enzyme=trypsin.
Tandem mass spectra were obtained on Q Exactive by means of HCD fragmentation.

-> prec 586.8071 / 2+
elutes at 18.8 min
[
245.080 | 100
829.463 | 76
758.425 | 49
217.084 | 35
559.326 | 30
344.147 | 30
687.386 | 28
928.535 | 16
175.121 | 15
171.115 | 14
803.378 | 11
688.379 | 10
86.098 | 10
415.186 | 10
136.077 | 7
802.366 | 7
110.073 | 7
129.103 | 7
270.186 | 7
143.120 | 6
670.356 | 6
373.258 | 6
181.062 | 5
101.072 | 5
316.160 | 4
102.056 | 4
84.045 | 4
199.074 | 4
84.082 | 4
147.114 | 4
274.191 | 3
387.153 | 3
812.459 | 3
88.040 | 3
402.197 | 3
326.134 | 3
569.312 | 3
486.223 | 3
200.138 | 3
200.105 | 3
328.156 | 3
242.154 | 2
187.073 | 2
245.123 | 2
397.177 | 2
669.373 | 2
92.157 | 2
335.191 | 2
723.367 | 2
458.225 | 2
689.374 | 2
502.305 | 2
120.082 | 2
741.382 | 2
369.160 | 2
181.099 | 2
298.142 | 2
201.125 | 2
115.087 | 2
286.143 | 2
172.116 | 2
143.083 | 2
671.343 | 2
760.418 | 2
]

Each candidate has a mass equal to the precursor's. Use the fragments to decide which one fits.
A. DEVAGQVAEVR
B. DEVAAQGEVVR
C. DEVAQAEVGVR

The answer is B. Matching the b and y ions to the spectrum gives 8 for A, 13 for B and 9 for C.

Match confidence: 0.99
Explained peaks: 84.045 -> immonium E-H2O | 88.040 -> a1 | 101.072 -> immonium Q | 102.056 -> immonium E | 115.087 -> internal AA-CO | 143.083 -> internal AA | 143.120 -> internal VA-CO | 171.115 -> internal VA | 172.116 -> internal VA 13C | 175.121 -> y1 | 187.073 -> internal GE | 200.105 -> internal AQ | 217.084 -> a2 | 242.154 -> internal VAA | 245.080 -> b2 | 274.191 -> y2 | 286.143 -> internal GEV | 335.191 -> y6-H2O++ | 344.147 -> b3 | 373.258 -> y3 | 397.177 -> b4-H2O | 415.186 -> b4 | 486.223 -> b5 | 502.305 -> y4 | 559.326 -> y5 | 669.373 -> y6-H2O | 670.356 -> y6-NH3 | 687.386 -> y6 | 758.425 -> y7 | 829.463 -> y8 | 928.535 -> y9